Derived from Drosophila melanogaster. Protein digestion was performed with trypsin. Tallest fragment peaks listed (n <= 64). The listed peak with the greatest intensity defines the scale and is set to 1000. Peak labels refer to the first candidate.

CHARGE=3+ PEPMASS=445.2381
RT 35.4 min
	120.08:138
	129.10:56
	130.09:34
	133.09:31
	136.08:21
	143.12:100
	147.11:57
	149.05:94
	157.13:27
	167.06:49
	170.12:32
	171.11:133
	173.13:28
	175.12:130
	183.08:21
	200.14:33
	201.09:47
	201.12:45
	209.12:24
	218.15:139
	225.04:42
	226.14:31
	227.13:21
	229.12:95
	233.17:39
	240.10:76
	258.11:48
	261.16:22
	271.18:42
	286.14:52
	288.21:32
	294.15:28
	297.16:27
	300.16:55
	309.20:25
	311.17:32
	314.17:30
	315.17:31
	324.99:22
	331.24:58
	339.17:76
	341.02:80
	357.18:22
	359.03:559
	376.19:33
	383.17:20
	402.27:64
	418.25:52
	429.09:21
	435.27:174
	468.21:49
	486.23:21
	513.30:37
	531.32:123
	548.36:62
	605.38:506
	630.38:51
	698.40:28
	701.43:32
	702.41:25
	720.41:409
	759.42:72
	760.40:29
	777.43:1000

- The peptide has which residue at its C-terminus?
  Lysine, symbol K.

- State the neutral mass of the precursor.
  Multiplying (m/z − 1.00728) by 3 gives a neutral mass of 1332.692 Da.

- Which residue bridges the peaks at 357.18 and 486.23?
  The match is glutamate (E): gap 129.05, residue mass 129.04.

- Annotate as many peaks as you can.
  147.11: y1 +K
218.15: y2 +A
331.24: y3 +I
402.27: y4 +A
531.32: y5 +E
630.38: y6 +V
701.43: y7 +A
258.11: b2 +EQ
357.18: b3 +V
486.23: b4 +E
129.10: y1-H2O
130.09: y1-NH3
200.14: y2-H2O
201.12: y2-NH3
513.30: y5-H2O
240.10: b2-H2O
339.17: b3-H2O
468.21: b4-H2O
120.08: F immonium

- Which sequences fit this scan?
  EQVEFAVEAIAK
Est. probability: 0.99
Alternatives: none found
Apparently also in the isolation window: LGDGLFLR (2+), giving b2 171.11, y1 175.12, b3 286.14, y2 288.21, y3 435.27, y4 548.36, y5 605.38, y6 720.41, y7 777.43